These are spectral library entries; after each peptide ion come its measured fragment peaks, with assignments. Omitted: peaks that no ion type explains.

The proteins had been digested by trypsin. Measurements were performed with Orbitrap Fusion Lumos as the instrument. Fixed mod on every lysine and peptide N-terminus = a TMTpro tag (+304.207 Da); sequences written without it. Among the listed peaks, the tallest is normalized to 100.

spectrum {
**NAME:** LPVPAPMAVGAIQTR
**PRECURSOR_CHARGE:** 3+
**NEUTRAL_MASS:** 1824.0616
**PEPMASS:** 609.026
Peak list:
    169.097|10 = internal-PA
    201.105|15 = internal-PM-CO
    229.100|16 = internal-PM
    300.137|28 = internal-APM
    305.214|9 = whole tag
    390.304|6 = a1+
    418.298|77 = b1+
    515.348|7 = b2+
    517.306|7 = y4+
    522.284|15 = y10++
    586.424|13 = a3+
    588.345|10 = y5+
    614.418|100 = b3+
    645.365|72 = y6+
    744.433|35 = y7+
    782.507|40 = b5+
    815.472|38 = y8+
    946.517|25 = y9+
    1043.562|47 = y10+
    1114.595|9 = y11+
    1211.651|8 = y12+
}
Assignment confidence: 0.99

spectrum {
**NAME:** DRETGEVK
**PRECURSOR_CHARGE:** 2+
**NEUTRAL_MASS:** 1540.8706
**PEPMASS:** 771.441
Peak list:
    305.214|8 = whole tag
    420.241|10 = b1+
    451.319|20 = y1+
    550.387|11 = y2+
    561.825|38 = y7++
    576.342|9 = b2+
    677.388|3 = a3+
    705.385|9 = b3+
    736.452|6 = y4+
    762.437|34 = precursor-H2O++
    762.929|100 = precursor-NH3++
    806.434|4 = b4+
    837.497|8 = y5+
    964.503|6 = a6+
    965.513|7 = a6+ isotope
    966.542|9 = y6+
    975.471|6 = b6-NH3+
    992.496|31 = b6+
    1063.568|7 = a7+
    1074.536|8 = b7-NH3+
    1091.567|14 = b7+
    1122.644|8 = y7+
}
Assignment confidence: 0.99

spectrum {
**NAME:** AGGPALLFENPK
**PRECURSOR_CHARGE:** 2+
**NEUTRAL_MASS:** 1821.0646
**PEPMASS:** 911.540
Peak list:
    283.140|4 = internal-GGPA
    305.214|17 = whole tag
    348.257|10 = a1+
    376.252|26 = b1+
    405.277|4 = a2+
    433.272|33 = b2+
    451.320|12 = y1+
    490.294|20 = b3+
    548.372|100 = y2+
    630.391|7 = a5+
    658.384|34 = b5+
    662.416|26 = y3+
    743.476|10 = a6+
    771.468|42 = b6+
    791.459|14 = y4+
    856.558|4 = a7+
    884.551|44 = b7+
    902.533|5 = precursor-H2O++
    903.024|14 = precursor-NH3++
    938.526|27 = y5+
    1003.629|5 = a8+
    1031.621|22 = b8+
    1051.611|17 = y6+
    1132.675|3 = a9+
    1160.663|25 = b9+
    1164.702|8 = y7+
    1246.718|5 = a10+
    1274.704|33 = b10+
    1332.784|6 = y9+
    1389.798|5 = y10+
    1446.832|10 = y11+
}
Assignment confidence: 0.99

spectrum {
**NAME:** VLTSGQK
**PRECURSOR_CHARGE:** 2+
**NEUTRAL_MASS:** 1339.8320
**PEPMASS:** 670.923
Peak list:
    305.214|34 = whole tag
    376.288|41 = a1+
    404.283|100 = b1+
    451.319|48 = y1+
    489.373|4 = a2+
    517.366|44 = b2+
    579.380|12 = y2+
    618.413|30 = b3+
    636.399|26 = y3+
    661.919|10 = precursor-H2O++
    662.410|7 = precursor-NH3++
    687.438|5 = b4-H2O+
    705.450|16 = b4+
    723.431|40 = y4+
    762.467|12 = b5+
    824.479|52 = y5+
    862.536|6 = a6+
    890.529|22 = b6+
    937.562|66 = y6+
}
Assignment confidence: 0.99

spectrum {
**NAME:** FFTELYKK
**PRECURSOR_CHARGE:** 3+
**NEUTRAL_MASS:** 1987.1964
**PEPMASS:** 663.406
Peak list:
    305.214|56 = whole tag
    424.287|32 = a1+
    442.312|13 = y2++
    451.319|100 = y1+
    452.280|79 = b1+
    523.845|17 = y3++
    571.353|12 = a2+
    580.388|19 = y4++
    599.350|39 = b2+
    644.905|13 = y5++
    695.430|18 = y6++
    700.397|28 = b3+
    768.966|43 = y7++
    769.454|47 = b7++
    829.440|70 = b4+
    883.624|20 = y2+
    942.523|63 = b5+
    1046.683|31 = y3+
    1105.585|27 = b6+
    1159.772|17 = y4+
}
Assignment confidence: 0.99